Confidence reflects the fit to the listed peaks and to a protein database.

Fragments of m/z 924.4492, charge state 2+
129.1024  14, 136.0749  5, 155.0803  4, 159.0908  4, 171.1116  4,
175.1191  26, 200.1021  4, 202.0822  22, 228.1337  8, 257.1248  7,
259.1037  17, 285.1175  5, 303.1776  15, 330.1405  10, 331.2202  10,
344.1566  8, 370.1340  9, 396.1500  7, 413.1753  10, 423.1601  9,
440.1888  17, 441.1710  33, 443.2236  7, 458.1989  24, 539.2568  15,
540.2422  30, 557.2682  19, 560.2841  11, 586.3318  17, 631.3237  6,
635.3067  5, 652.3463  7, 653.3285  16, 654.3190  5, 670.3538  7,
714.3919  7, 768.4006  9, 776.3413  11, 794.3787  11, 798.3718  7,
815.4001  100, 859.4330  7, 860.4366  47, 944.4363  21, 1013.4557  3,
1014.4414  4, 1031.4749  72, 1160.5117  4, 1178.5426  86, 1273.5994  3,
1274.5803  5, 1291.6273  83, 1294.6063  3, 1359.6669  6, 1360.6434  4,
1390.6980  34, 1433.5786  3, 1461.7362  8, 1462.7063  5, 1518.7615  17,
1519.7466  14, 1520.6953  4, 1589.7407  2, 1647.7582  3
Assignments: internal AV (171.1116), y1 (175.1191), internal AQ (200.1021), b2 (202.0822), internal GAV (228.1337), internal GAGA (257.1248), b3 (259.1037), y2 (303.1776), b4 (330.1405), b5-NH3 (370.1340), b6-H2O (440.1888), b6-NH3 (441.1710), b6 (458.1989), b7-H2O (539.2568), b7-NH3 (540.2422), b7 (557.2682), y4 (560.2841), b8-H2O (652.3463), b8-NH3 (653.3285), b8 (670.3538), y7-NH3 (798.3718), y7 (815.4001), y8 (944.4363), y9-H2O (1013.4557), y9-NH3 (1014.4414), y9 (1031.4749), y10 (1178.5426), y11 (1291.6273), y12 (1390.6980), y13 (1461.7362), y14 (1518.7615)
Candidate: NSGAGAVLFSEPSAQEQR
Confidence: 99%
Elemental formula: C77H122N24O29; Share of listed intensity explained: 74%; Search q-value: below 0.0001; Protein: NHS-like protein 1 (Nhsl1, Q8CAF4); Residues: 1078-1095; Order not shown by the fragments: N1-S2, P12-A14, Q15-E16

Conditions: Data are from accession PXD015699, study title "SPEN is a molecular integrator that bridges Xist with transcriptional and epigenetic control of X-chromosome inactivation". The sample is from Mus musculus. Sample details: material: nuclear extract; extract: GFP-trap immunoprecipitate. Digested with trypsin. Instrument: Q Exactive HF-X; fragmentation: HCD.